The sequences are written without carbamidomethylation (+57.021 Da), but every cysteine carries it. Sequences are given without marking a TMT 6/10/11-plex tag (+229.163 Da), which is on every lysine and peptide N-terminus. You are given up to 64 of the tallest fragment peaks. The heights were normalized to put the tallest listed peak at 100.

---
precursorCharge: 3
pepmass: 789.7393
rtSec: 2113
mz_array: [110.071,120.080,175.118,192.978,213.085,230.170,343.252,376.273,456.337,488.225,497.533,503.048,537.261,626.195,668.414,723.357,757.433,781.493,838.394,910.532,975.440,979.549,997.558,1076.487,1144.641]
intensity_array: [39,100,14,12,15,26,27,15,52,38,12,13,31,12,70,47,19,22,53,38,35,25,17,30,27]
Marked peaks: 175.118 = y1, 537.261 = y5, 723.357 = y7, 838.394 = y8, 975.440 = y9, 488.225 = y9²⁺, 1076.487 = y10, 343.252 = b1, 456.337 = b2, 668.414 = b4, 781.493 = b5, 910.532 = b6, 997.558 = b7, 1144.641 = b8, 979.549 = b7-H2O, 213.085 = int. PD, 110.071 = imm. H, 120.080 = imm. F, 230.170 = intact tag
Peptide: LLPDLESFFTHDSVSTSSR
Estimated confidence: 0.99
Theoretical neutral mass: 2366.1957 Da | Precursor error: +0.2 ppm | Protein's organism: Gallus gallus | Observed mass: 2366.196 Da | Stretches of unproven order: P3-D4, S13-V14, S15-S18

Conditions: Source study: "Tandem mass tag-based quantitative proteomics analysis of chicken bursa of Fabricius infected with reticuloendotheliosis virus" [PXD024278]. Sample from Gallus gallus. The sample: strain: specific-pathogen-free chicken; material: bursa of Fabricius; fraction: 5. Enzyme: trypsin. Measured on Q Exactive Plus (HCD).